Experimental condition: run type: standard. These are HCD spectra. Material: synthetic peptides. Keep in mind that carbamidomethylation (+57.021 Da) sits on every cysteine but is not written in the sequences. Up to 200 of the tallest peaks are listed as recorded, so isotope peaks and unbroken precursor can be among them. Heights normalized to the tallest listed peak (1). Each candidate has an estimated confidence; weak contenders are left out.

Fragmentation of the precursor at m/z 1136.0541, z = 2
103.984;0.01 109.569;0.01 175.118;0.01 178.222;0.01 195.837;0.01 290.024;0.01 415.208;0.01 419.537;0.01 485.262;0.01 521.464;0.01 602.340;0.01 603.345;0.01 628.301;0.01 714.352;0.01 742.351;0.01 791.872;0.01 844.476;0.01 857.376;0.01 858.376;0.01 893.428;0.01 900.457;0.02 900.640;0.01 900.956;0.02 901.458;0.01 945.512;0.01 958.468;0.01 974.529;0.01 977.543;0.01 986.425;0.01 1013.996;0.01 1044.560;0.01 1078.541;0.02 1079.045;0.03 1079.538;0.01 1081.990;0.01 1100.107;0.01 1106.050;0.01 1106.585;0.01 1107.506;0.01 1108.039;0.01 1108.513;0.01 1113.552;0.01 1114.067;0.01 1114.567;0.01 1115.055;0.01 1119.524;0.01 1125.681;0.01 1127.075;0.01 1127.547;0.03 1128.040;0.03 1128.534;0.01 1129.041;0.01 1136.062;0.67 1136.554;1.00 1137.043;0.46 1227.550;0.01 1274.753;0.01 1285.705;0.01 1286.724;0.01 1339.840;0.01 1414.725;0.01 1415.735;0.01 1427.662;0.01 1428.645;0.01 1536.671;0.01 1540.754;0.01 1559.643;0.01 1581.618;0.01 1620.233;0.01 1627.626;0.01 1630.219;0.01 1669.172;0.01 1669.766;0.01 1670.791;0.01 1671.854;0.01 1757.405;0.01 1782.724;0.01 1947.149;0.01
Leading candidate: DLQDRNDELQAELEGLWAR
Est. probability: 0.99
Modified residues: none
Formula: C96H151N29O35
Share of listed intensity explained: 37%
Neutral mass: 2270.094 Da
Order not shown by the fragments: L2-D4, L9-Q10, A11-E12, G15-A18
Annotation:
- y1, 175.118
- y3-NH3, 415.208
- y5, 602.340
- y5 isotope, 603.345
- b5, 628.301
- y6-NH3, 714.352
- b6, 742.351
- y7, 844.476
- b7, 857.376
- b7 isotope, 858.376
- y15 2+, 900.457
- y15 2+ isotope, 900.956
- y15 2+ 2nd isotope, 901.458
- b8, 986.425
- y9, 1044.560
- y18 2+, 1078.541
- y18 2+ isotope, 1079.045
- y18 2+ 2nd isotope, 1079.538
- parent-NH3 2+, 1127.547
- parent-NH3 2+ isotope, 1128.040
- parent-NH3 2+ 2nd isotope, 1128.534
- parent-NH3 2+ 3rd isotope, 1129.041
- parent 2+, 1136.062
- b10, 1227.550
- y11, 1285.705
- y12, 1414.725
- y12 isotope, 1415.735
- b12, 1427.662
- b13, 1540.754
- b14, 1669.766